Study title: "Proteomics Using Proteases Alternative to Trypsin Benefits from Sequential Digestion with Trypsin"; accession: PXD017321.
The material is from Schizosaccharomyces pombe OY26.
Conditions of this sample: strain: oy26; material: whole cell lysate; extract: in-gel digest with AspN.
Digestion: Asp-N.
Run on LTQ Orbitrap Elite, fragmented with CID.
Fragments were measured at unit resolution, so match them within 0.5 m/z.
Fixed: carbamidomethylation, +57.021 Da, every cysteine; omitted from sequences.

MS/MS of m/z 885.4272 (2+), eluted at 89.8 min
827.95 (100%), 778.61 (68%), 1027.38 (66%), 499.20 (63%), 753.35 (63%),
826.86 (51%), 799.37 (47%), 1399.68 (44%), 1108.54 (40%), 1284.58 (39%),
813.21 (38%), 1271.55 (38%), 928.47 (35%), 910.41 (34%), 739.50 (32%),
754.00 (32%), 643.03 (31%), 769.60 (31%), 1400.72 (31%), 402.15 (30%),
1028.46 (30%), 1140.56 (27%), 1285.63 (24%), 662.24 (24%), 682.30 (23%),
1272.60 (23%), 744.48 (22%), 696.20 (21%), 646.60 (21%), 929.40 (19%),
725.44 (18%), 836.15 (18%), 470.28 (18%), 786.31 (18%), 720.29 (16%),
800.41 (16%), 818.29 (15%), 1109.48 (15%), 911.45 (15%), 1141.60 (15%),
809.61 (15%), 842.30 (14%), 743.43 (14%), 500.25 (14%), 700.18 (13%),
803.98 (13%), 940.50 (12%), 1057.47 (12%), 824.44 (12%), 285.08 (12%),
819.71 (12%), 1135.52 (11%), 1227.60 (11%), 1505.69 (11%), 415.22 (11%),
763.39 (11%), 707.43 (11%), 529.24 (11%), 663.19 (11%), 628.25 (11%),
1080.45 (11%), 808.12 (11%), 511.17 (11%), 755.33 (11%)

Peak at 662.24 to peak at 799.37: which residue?
The interval measures 137.13 and matches histidine (H), residue mass 137.06.

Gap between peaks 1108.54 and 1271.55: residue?
Delta = 163.01; match: tyrosine (Y) (residue mass 163.06).

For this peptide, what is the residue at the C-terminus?
The residue is valine (V).

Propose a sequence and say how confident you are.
{"DVGVDGSLVEHYPHFV": "high"}

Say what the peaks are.
mz,ion
402.15,y3
499.20,y4
662.24,y5
799.37,y6
928.47,y7
1027.38,y8
1140.56,y9
1227.60,y10
1284.58,y11
643.03,y11^2
1399.68,y12
778.61,y14^2
827.95,y15^2
743.43,b8
842.30,b9
1108.54,b11
1271.55,b12
1505.69,b14
753.35,b14^2
826.86,b15^2
910.41,y7-H2O
824.44,b9-H2O
500.25,y4 isotope
663.19,y5 isotope
800.41,y6 isotope
911.45,y7-H2O isotope
929.40,y7 isotope
1028.46,y8 isotope
1109.48,b11 isotope
1141.60,y9 isotope
1272.60,b12 isotope
1285.63,y11 isotope
1400.72,y12 isotope

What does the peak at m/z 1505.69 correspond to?
What appears at m/z 1505.69 is b14, namely the first 14 residues (DVGVDGSLVEHYPH), charge 1+.

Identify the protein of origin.
Hexokinase-2 (hxk2, P50521), residues 394 to 409.

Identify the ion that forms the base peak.
The signal at m/z 827.95 corresponds to y15^2, namely the last 15 residues (VGVDGSLVEHYPHFV), charge 2+.

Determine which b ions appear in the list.
b8, b9, b11, b12, b14 and b15.